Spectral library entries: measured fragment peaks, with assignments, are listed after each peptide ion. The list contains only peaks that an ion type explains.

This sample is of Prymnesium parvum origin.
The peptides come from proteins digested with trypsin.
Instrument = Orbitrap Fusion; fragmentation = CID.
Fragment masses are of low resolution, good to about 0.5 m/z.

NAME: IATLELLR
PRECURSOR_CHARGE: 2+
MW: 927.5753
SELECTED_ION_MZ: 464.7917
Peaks
175.19|31 [y1+]
185.11|162 [b2+]
286.19|53 [b3+]
288.23|46 [y2+]
363.75|37 [y6-H2O++]
372.73|55 [y6++]
381.28|40 [b4-H2O+]
401.30|43 [y3+]
402.24|13 [y3+ 13C]
455.83|999 [prec-H2O++]
528.28|24 [b5+]
530.40|118 [y4+]
531.42|37 [y4+ 13C]
641.49|25 [b6+]
643.43|73 [y5+]
644.50|30 [y5+ 13C]
744.53|354 [y6+]
745.52|172 [y6+ 13C]
754.42|21 [b7+]
755.52|12 [b7+ 13C]
815.54|43 [y7+]
816.50|20 [y7+ 13C]
Match confidence: 0.99

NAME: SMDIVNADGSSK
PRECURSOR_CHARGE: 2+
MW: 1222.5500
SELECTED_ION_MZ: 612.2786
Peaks
191.10|110 [a2+]
219.09|260 [b2+]
321.28|35 [y3+]
334.16|387 [b3+]
378.17|98 [y4+]
419.23|296 [a4+]
447.14|499 [b4+]
448.14|43 [b4+ 13C]
493.29|153 [y5+]
503.26|999 [y10++]
518.31|92 [a5+]
528.18|69 [b5-H2O+]
546.29|556 [b5+]
564.28|124 [y6+]
603.22|252 [prec-H2O++]
643.27|36 [b6-NH3+]
678.34|892 [y7+]
679.31|297 [y7+ 13C]
714.37|74 [b7-NH3+]
731.30|97 [b7+]
732.30|36 [b7+ 13C]
777.37|769 [y8+]
890.36|161 [y9+]
1005.52|540 [y10+]
1006.51|308 [y10+ 13C]
Match confidence: 0.99